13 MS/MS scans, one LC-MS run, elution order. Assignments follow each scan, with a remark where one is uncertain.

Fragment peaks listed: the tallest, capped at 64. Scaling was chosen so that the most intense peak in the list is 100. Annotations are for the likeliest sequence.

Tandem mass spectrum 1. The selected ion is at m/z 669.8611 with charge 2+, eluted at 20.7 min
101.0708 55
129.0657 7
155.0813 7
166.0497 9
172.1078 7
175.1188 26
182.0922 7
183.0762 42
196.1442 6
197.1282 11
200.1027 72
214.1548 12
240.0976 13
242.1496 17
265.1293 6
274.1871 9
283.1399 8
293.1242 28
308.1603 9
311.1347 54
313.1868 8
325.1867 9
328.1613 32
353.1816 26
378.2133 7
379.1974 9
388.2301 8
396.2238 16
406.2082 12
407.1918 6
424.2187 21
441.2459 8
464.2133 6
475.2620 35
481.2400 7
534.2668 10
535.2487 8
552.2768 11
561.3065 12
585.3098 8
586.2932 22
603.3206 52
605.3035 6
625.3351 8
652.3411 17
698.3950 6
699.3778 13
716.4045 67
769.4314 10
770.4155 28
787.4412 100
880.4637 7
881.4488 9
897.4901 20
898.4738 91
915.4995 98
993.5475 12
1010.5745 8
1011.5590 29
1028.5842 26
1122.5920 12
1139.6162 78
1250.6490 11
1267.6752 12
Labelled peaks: immonium Q = 101.0708; a2 = 172.1078; y1 = 175.1188; b2-H2O = 182.0922; b2-NH3 = 183.0762; b2 = 200.1027; int. IQ-CO = 214.1548; int. QQ[-17.0265] = 240.0976; int. IQ = 242.1496; y2 = 274.1871; a3 = 283.1399; b3-H2O = 293.1242; b3 = 311.1347; int. IQA = 313.1868; int. QQ[-17.0265]I = 353.1816; y3 = 388.2301; a4 = 396.2238; b4-H2O = 406.2082; b4-NH3 = 407.1918; b4 = 424.2187; int. QALQ = 441.2459; y4 = 475.2620; int. QQ[-17.0265]IQ = 481.2400; b5-H2O = 534.2668; b5-NH3 = 535.2487; b5 = 552.2768; y10-H2O++ = 561.3065; y5-H2O = 585.3098; y5-NH3 = 586.2932; y5 = 603.3206; b6-H2O = 605.3035; y11-H2O++ = 625.3351; y6-H2O = 698.3950; y6-NH3 = 699.3778; y6 = 716.4045; y7-H2O = 769.4314; y7-NH3 = 770.4155; y7 = 787.4412; y8-H2O = 897.4901; y8-NH3 = 898.4738; y8 = 915.4995; y9-H2O = 1010.5745; y9-NH3 = 1011.5590; y9 = 1028.5842; y10-NH3 = 1122.5920; y10 = 1139.6162; y11-NH3 = 1250.6490; y11 = 1267.6752
Assignment: AQQ[-17.0265]IQALQSNVR
P(correct): 75%
Precursor neutral mass: 1337.708 Da

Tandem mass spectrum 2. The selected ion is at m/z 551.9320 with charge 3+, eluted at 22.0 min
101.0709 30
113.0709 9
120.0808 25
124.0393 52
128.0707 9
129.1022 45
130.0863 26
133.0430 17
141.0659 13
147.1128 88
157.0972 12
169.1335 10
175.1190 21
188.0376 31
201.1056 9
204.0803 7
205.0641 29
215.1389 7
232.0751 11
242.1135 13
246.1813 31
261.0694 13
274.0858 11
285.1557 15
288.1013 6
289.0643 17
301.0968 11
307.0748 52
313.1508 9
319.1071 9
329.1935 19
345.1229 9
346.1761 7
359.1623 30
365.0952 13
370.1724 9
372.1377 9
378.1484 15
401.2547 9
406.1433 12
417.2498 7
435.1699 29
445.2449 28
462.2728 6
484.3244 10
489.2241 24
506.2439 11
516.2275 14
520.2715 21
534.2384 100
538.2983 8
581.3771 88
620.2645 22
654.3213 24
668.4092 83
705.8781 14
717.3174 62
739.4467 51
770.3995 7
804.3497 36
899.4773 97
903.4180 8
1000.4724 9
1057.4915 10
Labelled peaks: immonium Q = 101.0709; a2 = 129.1022; immonium C(cam) = 133.0430; b2 = 157.0972; y1 = 175.1190; int. P[+15.9949]GA = 242.1135; b3 = 285.1557; int. P[+15.9949]GAA = 313.1508; y3 = 329.1935; y6++ = 359.1623; int. QP[+15.9949]GA = 370.1724; y4 = 489.2241; y5 = 620.2645; b8 = 654.3213; y6 = 717.3174; y7 = 804.3497; y8 = 903.4180; y9 = 1000.4724; y10 = 1057.4915
Assignment: VGQP[+15.9949]GAAGPVSPMC[+57.0215]PGR
P(correct): 70%
Precursor neutral mass: 1652.774 Da

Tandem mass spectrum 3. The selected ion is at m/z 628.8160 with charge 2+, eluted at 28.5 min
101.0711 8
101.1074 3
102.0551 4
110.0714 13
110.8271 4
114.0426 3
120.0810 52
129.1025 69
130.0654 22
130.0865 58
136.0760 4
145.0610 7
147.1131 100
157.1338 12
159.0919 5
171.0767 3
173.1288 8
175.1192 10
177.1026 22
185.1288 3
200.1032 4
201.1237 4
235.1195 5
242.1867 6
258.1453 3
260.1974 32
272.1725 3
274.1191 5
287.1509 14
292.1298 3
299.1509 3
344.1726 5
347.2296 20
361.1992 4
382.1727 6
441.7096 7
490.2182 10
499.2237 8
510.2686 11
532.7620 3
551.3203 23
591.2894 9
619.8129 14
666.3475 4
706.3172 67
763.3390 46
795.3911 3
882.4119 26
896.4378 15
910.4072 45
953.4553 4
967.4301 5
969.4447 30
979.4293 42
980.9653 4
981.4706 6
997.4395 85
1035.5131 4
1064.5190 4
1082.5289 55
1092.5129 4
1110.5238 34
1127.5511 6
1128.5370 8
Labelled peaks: immonium K = 101.1074; immonium E = 102.0551; immonium F = 120.0810; y1-H2O = 129.1025; y1-NH3 = 130.0865; y1 = 147.1131; int. SL-CO = 173.1288; a1 = 177.1026; int. SL = 201.1237; y2-H2O = 242.1867; y2 = 260.1974; int. GFS-H2O = 274.1191; int. GFS = 292.1298; b2-NH3 = 344.1726; y3 = 347.2296; b2 = 361.1992; b6++ = 382.1727; b8-H2O++ = 490.2182; b8++ = 499.2237; y5 = 551.3203; b4 = 591.2894; p-H2O++ = 619.8129; y6 = 666.3475; b5 = 706.3172; b6 = 763.3390; y7 = 795.3911; a7 = 882.4119; y8 = 896.4378; b7 = 910.4072; a8 = 969.4447; b8-H2O = 979.4293; b8 = 997.4395; y9-NH3 = 1035.5131; a9 = 1082.5289; b9-H2O = 1092.5129; b9 = 1110.5238
Assignment: [+57.0215]-FRTEDGFSLK
P(correct): 70%
Precursor neutral mass: 1255.617 Da

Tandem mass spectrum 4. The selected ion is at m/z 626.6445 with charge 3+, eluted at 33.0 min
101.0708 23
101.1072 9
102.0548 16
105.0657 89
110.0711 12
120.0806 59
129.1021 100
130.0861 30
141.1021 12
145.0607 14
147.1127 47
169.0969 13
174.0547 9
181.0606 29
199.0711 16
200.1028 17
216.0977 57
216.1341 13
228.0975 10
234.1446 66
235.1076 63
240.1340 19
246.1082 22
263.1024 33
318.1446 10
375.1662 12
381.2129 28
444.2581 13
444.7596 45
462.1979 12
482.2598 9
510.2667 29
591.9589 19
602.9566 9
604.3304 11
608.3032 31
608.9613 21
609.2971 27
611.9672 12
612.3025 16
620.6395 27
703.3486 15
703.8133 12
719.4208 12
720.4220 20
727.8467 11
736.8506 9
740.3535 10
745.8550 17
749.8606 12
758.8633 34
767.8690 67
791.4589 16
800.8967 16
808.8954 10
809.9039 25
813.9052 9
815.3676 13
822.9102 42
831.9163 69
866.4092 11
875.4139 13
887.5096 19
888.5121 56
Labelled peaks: immonium Q = 101.0708; immonium K = 101.1072; immonium E = 102.0548; immonium F = 120.0806; y1-H2O = 129.1021; y1-NH3 = 130.0861; int. SG = 145.0607; y1 = 147.1127; b2-NH3 = 199.0711; b2 = 216.0977; y2-H2O = 216.1341; int. SGT-H2O = 228.0975; y2 = 234.1446; int. FS = 235.1076; int. SGT = 246.1082; y3 = 381.2129; y4 = 482.2598; y6-H2O = 608.3032; p-H2O+++ = 620.6395; y13++ = 703.3486; b14-H2O++ = 740.3535; y14-H2O++ = 758.8633; y14++ = 767.8690; y15-H2O++ = 822.9102; y15++ = 831.9163; b16++ = 866.4092
Assignment: SQKEVLVTIESSGTFSK with a calcium ion in place of two protons (+37.947 Da); the site is not settled
P(correct): 40%
Precursor neutral mass: 1876.912 Da

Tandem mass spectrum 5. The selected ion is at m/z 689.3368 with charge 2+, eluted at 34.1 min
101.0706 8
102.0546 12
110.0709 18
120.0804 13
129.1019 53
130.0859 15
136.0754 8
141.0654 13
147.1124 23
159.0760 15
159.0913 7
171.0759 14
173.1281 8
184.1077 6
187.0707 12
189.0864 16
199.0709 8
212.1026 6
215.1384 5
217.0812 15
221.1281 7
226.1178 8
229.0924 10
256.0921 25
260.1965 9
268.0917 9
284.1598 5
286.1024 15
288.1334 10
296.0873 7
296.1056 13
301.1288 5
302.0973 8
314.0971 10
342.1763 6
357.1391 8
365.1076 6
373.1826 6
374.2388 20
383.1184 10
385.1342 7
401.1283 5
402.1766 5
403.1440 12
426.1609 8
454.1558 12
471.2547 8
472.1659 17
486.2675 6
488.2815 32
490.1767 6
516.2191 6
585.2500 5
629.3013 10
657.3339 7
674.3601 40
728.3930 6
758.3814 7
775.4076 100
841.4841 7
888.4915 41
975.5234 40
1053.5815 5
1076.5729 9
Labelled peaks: y1-H2O = 129.1019; y1-NH3 = 130.0859; y1 = 147.1124; a2 = 159.0760; immonium W = 159.0913; int. TS-H2O = 171.0759; b2 = 187.0707; int. TS = 189.0864; int. DT-H2O = 199.0709; int. IT = 215.1384; int. DT = 217.0812; int. NN = 229.0924; y2 = 260.1965; int. TW = 288.1334; int. WN = 301.1288; b3 = 302.0973; int. NNL = 342.1763; y3 = 374.2388; b4-H2O = 385.1342; int. TWN = 402.1766; b4 = 403.1440; y4-NH3 = 471.2547; b5-H2O = 472.1659; y4 = 488.2815; b5 = 490.1767; int. TWNN = 516.2191; b6-H2O = 585.2500; y5-NH3 = 657.3339; y5 = 674.3601; y6-NH3 = 758.3814; y6 = 775.4076; y7 = 888.4915; y8 = 975.5234; y9 = 1076.5729
Assignment: [+27.9949]-ASDTSITWNNLK
P(correct): 80%
Lower-ranked matches: AS[+27.9949]DTSITWNNLK (prob. 5%)
Precursor neutral mass: 1376.659 Da

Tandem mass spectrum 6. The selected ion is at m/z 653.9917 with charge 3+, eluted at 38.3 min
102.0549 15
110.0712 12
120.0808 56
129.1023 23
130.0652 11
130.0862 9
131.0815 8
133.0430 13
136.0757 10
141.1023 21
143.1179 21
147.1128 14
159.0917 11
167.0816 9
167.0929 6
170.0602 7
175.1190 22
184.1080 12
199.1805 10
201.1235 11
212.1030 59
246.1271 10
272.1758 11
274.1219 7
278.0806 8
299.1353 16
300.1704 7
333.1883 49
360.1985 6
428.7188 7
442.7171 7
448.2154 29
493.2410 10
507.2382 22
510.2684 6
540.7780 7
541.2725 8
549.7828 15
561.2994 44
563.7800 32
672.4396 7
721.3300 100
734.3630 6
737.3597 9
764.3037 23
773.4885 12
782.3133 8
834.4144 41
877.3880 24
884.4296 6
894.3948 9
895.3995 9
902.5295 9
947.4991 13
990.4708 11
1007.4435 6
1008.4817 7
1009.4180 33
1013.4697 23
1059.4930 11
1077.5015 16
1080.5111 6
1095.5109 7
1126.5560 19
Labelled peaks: immonium E = 102.0549; immonium H = 110.0712; immonium F = 120.0808; immonium C(cam) = 133.0430; b3-H2O++ = 141.1023; a2 = 143.1179; y1 = 175.1190; int. LC[+57.0215]-CO = 246.1271; int. LC[+57.0215] = 274.1219; y3 = 333.1883; b7++ = 442.7171; y4 = 448.2154; b8++ = 507.2382; y5 = 561.2994; b9++ = 563.7800; y6 = 721.3300; b6 = 737.3597; y7 = 834.4144; b7 = 884.4296; y8 = 947.4991; b8 = 1013.4697; b9 = 1126.5560
Assignment: GLKH[+57.0215]EDFELLC[+57.0215]LDGTR
P(correct): 30%
Lower-ranked matches: GLK[+57.0215]HEDFELLC[+57.0215]LDGTR (prob. 15%); [+57.0215]-GLKHEDFELLC[+57.0215]LDGTR (prob. 15%); GLKHE[+57.0215]DFELLC[+57.0215]LDGTR (prob. 10%)
Precursor neutral mass: 1958.953 Da

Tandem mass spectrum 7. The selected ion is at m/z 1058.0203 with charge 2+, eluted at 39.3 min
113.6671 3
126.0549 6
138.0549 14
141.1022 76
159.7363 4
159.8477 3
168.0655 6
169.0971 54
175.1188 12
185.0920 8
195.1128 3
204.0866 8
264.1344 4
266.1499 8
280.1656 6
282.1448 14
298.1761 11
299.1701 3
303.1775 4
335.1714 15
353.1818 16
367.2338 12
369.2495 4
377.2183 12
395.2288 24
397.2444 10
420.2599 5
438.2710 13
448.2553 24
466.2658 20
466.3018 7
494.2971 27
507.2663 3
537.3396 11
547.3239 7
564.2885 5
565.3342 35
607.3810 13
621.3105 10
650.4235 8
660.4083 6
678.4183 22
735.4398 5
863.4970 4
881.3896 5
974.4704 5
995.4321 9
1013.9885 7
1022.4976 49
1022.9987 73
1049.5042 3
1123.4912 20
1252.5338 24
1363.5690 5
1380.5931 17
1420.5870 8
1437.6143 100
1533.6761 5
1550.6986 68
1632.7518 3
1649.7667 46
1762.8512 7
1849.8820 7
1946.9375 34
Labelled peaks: a2 = 141.1022; b2 = 169.0971; y1 = 175.1188; int. PS = 185.0920; int. PP = 195.1128; int. PPS-H2O = 264.1344; b3 = 266.1499; int. PSI-H2O = 280.1656; int. PPS = 282.1448; int. PSI = 298.1761; int. LGQ = 299.1701; y2 = 303.1775; b4-H2O = 335.1714; b4 = 353.1818; int. PPSI = 395.2288; int. PSIV = 397.2444; a5 = 438.2710; b5-H2O = 448.2553; b5 = 466.2658; int. PPSIV = 494.2971; y4 = 507.2663; a6 = 537.3396; b6-H2O = 547.3239; y5 = 564.2885; b6 = 565.3342; int. PPSIVL = 607.3810; y6 = 621.3105; a7 = 650.4235; b7-H2O = 660.4083; b7 = 678.4183; b8 = 735.4398; b9 = 863.4970; y8-NH3 = 881.3896; y9 = 995.4321; y19-NH3++ = 1013.9885; y19++ = 1022.4976; y19++ isotope = 1022.9987; p-NH3++ = 1049.5042; y10 = 1123.4912; y11 = 1252.5338; y12-NH3 = 1363.5690; y12 = 1380.5931; y13-NH3 = 1420.5870; y13 = 1437.6143; y14-NH3 = 1533.6761; y14 = 1550.6986; y15-NH3 = 1632.7518; y15 = 1649.7667; y16 = 1762.8512; y17 = 1849.8820; y18 = 1946.9375
Assignment: APPSIVLGQEQD[-18.0106]NYGGGFQR
P(correct): 90%
Molecular formula: C93H139N27O30; Intensity explained: 91%; Precursor neutral mass: 2114.026 Da; Order taken from the database: D12-Y14, G17-F18

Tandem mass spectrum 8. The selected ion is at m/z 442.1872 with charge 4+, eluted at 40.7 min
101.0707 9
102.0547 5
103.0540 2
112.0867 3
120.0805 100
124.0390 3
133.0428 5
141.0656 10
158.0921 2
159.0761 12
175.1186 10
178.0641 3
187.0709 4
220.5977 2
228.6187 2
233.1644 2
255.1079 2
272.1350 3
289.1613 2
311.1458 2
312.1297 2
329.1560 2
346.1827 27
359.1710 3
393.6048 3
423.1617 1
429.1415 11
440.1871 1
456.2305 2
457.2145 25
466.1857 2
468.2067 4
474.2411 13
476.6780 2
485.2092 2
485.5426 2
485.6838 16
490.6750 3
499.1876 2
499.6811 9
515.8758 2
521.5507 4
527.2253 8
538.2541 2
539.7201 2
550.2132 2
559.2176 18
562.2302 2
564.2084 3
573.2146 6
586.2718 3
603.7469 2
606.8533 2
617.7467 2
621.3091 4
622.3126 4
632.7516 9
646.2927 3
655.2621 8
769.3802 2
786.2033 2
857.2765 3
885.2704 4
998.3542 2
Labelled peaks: immonium Q = 101.0707; immonium E = 102.0547; immonium R-NH3 = 112.0867; immonium F = 120.0805; immonium C(cam) = 133.0428; y1-NH3 = 158.0921; a2 = 159.0761; y1 = 175.1186; b2 = 187.0709; y2-NH3 = 272.1350; y2 = 289.1613; y3-NH3 = 329.1560; y3 = 346.1827; y4-H2O = 456.2305; y4-NH3 = 457.2145; y4 = 474.2411; y5 = 621.3091; y11++ = 646.2927; b7 = 786.2033; a8 = 857.2765; b8 = 885.2704; b9 = 998.3542
Assignment: GEC[+57.0215]QSEGVLFFQGNR + a calcium ion in place of two protons (+37.947 Da) (site open)
P(correct): 90%
Precursor neutral mass: 1764.720 Da

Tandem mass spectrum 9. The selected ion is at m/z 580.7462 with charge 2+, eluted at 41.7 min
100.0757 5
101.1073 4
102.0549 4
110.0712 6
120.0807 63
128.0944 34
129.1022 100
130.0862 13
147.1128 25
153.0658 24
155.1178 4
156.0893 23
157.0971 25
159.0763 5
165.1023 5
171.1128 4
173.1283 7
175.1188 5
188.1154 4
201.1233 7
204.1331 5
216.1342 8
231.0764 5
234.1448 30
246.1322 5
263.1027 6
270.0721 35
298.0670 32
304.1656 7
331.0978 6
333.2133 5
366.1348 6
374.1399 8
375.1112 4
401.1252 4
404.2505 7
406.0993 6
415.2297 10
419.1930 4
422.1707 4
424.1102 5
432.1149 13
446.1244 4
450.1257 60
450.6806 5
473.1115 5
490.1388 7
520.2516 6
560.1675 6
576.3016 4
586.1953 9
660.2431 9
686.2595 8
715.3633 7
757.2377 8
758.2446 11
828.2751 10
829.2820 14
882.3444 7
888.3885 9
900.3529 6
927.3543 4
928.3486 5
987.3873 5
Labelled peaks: immonium K = 101.1073; immonium F = 120.0807; a2 = 129.1022; y1-NH3 = 130.0862; y1 = 147.1128; b2 = 157.0971; y2-H2O = 216.1342; y2 = 234.1448; b3 = 304.1656; y3 = 333.2133; y4 = 404.2505; y6 = 576.3016; b7 = 757.2377; b8 = 828.2751
Assignment: GVFDLGDAVSK with an iron(III) ion in place of three protons (+52.911 Da) (unlocalised)
P(correct): 90%
Precursor neutral mass: 1159.478 Da

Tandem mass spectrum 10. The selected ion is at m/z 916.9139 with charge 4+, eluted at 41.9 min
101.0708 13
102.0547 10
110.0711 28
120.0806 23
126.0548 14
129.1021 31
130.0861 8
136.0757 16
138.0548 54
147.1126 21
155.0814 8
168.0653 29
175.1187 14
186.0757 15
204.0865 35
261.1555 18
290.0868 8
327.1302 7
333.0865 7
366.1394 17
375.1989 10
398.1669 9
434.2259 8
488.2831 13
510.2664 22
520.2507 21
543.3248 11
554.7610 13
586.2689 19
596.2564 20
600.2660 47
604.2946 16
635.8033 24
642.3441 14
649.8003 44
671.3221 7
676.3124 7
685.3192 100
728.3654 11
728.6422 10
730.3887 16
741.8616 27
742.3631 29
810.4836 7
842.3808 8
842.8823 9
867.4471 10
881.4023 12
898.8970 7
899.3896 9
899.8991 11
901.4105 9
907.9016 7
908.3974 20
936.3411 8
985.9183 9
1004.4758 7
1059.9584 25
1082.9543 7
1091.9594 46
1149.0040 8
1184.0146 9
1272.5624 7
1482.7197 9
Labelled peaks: a1 = 102.0547; immonium H = 110.0711; immonium F = 120.0806; y1-H2O = 129.1021; y1-NH3 = 130.0861; y1 = 147.1126; y2 = 261.1555; int. GDC[+57.0215] = 333.0865; y3 = 375.1989; b7++ = 434.2259; y4 = 488.2831; b9++ = 520.2507; b10++ = 600.2660; b11++ = 649.8003; b12-H2O++ = 676.3124; b12++ = 685.3192; b6 = 730.3887; b13++ = 741.8616; b13++ isotope = 742.3631; y14++ = 842.3808; y14++ isotope = 842.8823; b7 = 867.4471; y15++ = 899.8991; y17++ = 985.9183; y19-CH4SO++ = 1059.9584; y19-H2O++ = 1082.9543; y19++ = 1091.9594; y21++ = 1184.0146; b13 = 1482.7197
Assignment: ERFPSLHGDC[+57.0215]VALPN[+0.9840]GDDGEC[+57.0215]RGNLFM[+15.9949]DINNK
P(correct): 85%
Molecular formula: C152H234N46O54S3; Intensity explained: 55%; Precursor neutral mass: 3663.626 Da; Order taken from the database: E1-L6, G8-D9, P14-N15, G16-D17, G19-D28

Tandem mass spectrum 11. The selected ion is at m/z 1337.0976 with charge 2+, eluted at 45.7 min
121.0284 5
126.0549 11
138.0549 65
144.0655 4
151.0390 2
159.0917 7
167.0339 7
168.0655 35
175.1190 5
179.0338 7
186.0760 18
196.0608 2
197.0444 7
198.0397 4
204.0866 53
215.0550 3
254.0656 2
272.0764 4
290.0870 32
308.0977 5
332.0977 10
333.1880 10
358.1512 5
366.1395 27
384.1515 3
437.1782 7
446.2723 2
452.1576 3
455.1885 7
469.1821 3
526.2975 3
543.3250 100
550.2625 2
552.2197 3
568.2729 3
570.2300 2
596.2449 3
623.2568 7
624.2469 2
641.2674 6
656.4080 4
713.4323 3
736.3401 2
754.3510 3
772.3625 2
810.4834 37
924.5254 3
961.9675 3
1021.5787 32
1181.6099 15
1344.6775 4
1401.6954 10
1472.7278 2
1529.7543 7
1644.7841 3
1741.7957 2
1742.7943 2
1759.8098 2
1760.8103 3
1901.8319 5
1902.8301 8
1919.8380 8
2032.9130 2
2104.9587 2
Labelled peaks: none made
Assignment: no reliable match
Precursor neutral mass: 2672.181 Da

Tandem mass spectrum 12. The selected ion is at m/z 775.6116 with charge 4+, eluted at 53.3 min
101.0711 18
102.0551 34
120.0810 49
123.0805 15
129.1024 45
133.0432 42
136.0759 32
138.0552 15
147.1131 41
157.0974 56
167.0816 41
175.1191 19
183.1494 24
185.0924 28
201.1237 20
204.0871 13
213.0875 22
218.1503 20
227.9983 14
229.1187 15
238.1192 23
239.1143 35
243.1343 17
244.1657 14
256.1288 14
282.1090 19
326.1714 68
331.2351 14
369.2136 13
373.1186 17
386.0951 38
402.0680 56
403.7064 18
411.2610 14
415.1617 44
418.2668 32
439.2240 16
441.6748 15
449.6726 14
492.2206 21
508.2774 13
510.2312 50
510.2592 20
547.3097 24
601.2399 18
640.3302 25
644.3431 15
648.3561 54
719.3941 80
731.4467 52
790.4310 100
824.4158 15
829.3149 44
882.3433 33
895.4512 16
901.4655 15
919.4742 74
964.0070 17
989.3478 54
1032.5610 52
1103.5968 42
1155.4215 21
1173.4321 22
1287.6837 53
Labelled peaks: immonium E = 102.0551; y1-H2O = 129.1024; immonium C(cam) = 133.0432; y1 = 147.1131; int. PS-CO = 157.0974; int. PS-H2O = 167.0816; int. PS = 185.0924; y2-NH3 = 201.1237; y2 = 218.1503; int. ID = 229.1187; int. PSA-H2O = 238.1192; b2 = 239.1143; int. LE = 243.1343; int. PSA = 256.1288; int. PID = 326.1714; y3 = 331.2351; int. PSAL = 369.2136; int. DC[+57.0215]P = 373.1186; b7++ = 415.1617; y4 = 418.2668; int. PSPID = 510.2592; y5 = 547.3097; b5 = 601.2399; int. PIDLSN = 640.3302; y13++ = 644.3431; y6 = 648.3561; y7 = 719.3941; y8 = 790.4310; b7 = 829.3149; y9-H2O = 901.4655; y9 = 919.4742; y19++ = 964.0070; b8 = 989.3478; y10 = 1032.5610; y11 = 1103.5968; b10-H2O = 1155.4215; b10 = 1173.4321; y13 = 1287.6837
Assignment: THTTC[+57.0215]P[+15.9949]DC[+57.0215]PSPIDLSNPSALEAATESLAK
P(correct): 75%
Precursor neutral mass: 3098.417 Da

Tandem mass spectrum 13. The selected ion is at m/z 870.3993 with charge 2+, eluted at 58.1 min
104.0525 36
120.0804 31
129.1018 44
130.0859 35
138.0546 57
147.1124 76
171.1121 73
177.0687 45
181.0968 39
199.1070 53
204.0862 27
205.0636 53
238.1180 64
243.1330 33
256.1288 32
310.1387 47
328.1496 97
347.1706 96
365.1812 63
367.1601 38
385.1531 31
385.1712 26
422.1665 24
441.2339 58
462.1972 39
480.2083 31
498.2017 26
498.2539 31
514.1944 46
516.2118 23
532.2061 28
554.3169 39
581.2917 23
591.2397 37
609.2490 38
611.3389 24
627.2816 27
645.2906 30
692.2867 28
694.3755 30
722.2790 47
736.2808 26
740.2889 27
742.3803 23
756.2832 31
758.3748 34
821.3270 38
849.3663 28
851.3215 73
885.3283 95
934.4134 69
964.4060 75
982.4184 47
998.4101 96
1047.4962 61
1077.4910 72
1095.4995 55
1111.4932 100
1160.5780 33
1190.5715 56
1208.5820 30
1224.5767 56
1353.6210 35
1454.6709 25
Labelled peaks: immonium M = 104.0525; y1-H2O = 129.1018; y1-NH3 = 130.0859; y1 = 147.1124; a2 = 177.0687; b2 = 205.0636; b3-CH4SO = 238.1180; int. GPT = 256.1288; int. PTE-H2O = 310.1387; int. PTE = 328.1496; y2-H2O = 347.1706; y2 = 365.1812; b4-H2O = 385.1531; int. GPTE = 385.1712; int. PTEL = 441.2339; y3-H2O = 462.1972; y3 = 480.2083; b5-H2O = 514.1944; b5 = 532.2061; int. PTELL = 554.3169; b6-CH4SO = 581.2917; y4-H2O = 591.2397; y4 = 609.2490; b6-H2O = 627.2816; b6 = 645.2906; b7-CH4SO = 694.3755; y5-H2O = 722.2790; y5 = 740.2889; b7 = 758.3748; y6-H2O = 851.3215; y7-H2O = 964.4060; y7 = 982.4184; y8-H2O = 1077.4910; y8 = 1095.4995; y9-H2O = 1190.5715; y9 = 1208.5820
Assignment: M[+15.9949]GPTELLIEMEDW[+31.9898]K
P(correct): 85%
Lower-ranked matches: MGPTELLIEM[+15.9949]EDW[+31.9898]K (prob. 5%)
Molecular formula: C75H118N16O27S2; Intensity explained: 58%; Precursor neutral mass: 1738.784 Da; Order taken from the database: M1-G2, P3-E5, I8-E9

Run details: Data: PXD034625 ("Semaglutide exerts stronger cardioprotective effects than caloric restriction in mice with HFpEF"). The sample derives from Mus musculus. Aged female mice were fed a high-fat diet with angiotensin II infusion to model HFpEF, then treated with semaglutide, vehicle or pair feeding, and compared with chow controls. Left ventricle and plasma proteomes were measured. Sample details: material: blood plasma. Proteolysis: trypsin. Ion dissociation was performed by HCD.